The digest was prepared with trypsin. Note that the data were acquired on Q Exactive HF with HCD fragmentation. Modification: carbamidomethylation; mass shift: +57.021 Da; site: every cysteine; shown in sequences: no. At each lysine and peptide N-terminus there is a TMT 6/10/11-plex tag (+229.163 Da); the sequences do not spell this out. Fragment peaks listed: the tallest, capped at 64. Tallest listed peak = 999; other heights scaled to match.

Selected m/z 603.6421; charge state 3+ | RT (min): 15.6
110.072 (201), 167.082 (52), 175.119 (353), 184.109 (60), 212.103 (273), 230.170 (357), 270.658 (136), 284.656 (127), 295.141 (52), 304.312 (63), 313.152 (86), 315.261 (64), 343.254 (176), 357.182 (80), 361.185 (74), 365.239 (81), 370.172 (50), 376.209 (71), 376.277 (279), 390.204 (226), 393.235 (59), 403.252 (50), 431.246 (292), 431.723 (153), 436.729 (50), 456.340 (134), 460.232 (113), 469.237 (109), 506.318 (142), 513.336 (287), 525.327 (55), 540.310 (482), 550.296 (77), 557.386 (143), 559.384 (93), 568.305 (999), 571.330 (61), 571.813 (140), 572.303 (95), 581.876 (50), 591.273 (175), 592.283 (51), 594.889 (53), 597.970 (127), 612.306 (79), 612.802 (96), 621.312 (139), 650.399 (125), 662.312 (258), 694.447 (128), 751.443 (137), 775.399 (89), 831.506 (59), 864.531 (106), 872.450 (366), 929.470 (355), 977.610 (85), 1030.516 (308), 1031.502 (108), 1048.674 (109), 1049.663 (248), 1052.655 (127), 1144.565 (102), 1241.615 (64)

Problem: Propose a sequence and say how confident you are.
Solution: GGSHPNTGPLATEADR
Certainty: secure

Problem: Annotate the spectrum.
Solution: 110.072 (imm H), 175.119 (y1), 184.109 (internal PN-CO), 212.103 (internal PN), 230.170 (tag ion), 284.656 (b4++), 295.141 (internal PNT-H2O), 313.152 (internal PNT), 361.185 (y3), 370.172 (internal PNTG), 390.204 (b6++), 403.252 (a3), 431.246 (b3), 431.723 (b7-H2O++), 436.729 (y8++), 460.232 (b8-H2O++), 469.237 (b8++), 540.310 (a4), 550.296 (b4-H2O), 568.305 (b4), 591.273 (y5), 597.970 (prec-NH3+++), 612.306 (y12-H2O++), 612.802 (y12-NH3++), 621.312 (y12++), 662.312 (y6), 775.399 (y7), 872.450 (y8), 929.470 (y9), 1030.516 (y10), 1144.565 (y11), 1241.615 (y12)

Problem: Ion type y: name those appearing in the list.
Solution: y1, y3, y5, y6, y7, y8, y9, y10, y11 and y12.